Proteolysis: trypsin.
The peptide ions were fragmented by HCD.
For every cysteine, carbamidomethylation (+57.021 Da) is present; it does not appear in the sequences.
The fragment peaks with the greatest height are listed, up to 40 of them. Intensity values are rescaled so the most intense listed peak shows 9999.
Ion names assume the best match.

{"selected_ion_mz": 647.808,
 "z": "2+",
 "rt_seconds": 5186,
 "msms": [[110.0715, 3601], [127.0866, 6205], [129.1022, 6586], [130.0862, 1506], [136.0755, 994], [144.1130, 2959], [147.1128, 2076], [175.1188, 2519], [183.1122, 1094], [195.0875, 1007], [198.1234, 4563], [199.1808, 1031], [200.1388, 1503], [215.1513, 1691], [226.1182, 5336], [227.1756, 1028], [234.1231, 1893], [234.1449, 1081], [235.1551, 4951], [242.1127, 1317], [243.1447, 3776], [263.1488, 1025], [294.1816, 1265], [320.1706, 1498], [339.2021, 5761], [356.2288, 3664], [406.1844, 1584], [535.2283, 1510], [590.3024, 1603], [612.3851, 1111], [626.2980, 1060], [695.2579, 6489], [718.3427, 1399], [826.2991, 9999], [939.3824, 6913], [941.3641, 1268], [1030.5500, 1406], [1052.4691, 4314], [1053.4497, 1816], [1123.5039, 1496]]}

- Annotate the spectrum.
  175.1188 (y(1) +R) | 406.1844 (y(3) +AC) | 535.2283 (y(4) +E) | 695.2579 (y(5) +C) | 826.2991 (y(6) +M) | 939.3824 (y(7) +L) | 1052.4691 (y(8) +L) | 1123.5039 (y(9) +A) | 243.1447 (b(2) +(+43.01)-KA) | 356.2288 (b(3) +L) | 226.1182 (b(2)-NH3) | 339.2021 (b(3)-NH3) | 144.1130 (a(1)) | 215.1513 (a(2)) | 199.1808 (int(LL-CO)) | 227.1756 (int(LL))

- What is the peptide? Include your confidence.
  (+43.01)-KALLMCEACR (0.99)

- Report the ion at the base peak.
  Ion: y(6). m/z: 826.2991. Corresponds to the last 6 residues (MCEACR), charge 1+.